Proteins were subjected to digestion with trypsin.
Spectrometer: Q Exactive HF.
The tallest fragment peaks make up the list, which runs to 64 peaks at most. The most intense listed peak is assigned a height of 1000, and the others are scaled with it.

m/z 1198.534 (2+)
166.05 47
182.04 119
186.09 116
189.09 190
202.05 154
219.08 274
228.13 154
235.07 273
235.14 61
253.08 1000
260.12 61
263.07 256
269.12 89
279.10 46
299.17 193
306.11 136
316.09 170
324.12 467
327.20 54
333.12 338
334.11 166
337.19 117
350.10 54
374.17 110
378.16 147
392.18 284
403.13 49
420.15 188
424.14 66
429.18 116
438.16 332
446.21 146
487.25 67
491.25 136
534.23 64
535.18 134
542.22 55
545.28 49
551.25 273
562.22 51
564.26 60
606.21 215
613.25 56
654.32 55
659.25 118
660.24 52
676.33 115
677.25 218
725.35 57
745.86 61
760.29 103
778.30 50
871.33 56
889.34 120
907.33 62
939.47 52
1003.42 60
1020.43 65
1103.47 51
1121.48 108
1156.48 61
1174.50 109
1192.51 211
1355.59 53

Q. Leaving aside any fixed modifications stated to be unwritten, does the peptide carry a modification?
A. Yes, it has oxidation on M2 and oxidation on M21.

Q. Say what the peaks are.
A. 186.09 internal GQ; 189.09 y2-CH4SO; 219.08 internal AM(ox); 228.13 internal IN; 235.07 a2; 253.08 y2; 260.12 y3-CH4SO; 263.07 b2; 279.10 internal DY; 299.17 internal INA; 306.11 y3-H2O; 324.12 y3; 327.20 internal VIN; 333.12 internal NAM(ox); 350.10 b3; 374.17 y4-CH4SO; 378.16 internal DYV; 392.18 internal YLD; 420.15 y4-H2O; 438.16 y4; 446.21 internal INAM(ox); 487.25 y5-CH4SO; 491.25 internal LDYV; 534.23 y5-NH3; 535.18 b5; 542.22 b6-CH4SO; 551.25 y5; 606.21 b6; 613.25 b7-CH4SO; 659.25 b7-H2O; 677.25 b7; 760.29 b8-H2O; 778.30 b8; 889.34 b9-H2O; 907.33 b9; 1020.43 b10; 1103.47 b11-H2O; 1121.48 b11; 1174.50 b12-H2O; 1192.51 b12; 1355.59 b13

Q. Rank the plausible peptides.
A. DM(ox)SGQAATELTAYLDYVINAM(ox)S
ID confidence: almost certain
Lower-ranked matches: none in contention

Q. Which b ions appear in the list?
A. b2, b3, b5, b6, b7, b8, b9, b10, b11, b12 and b13.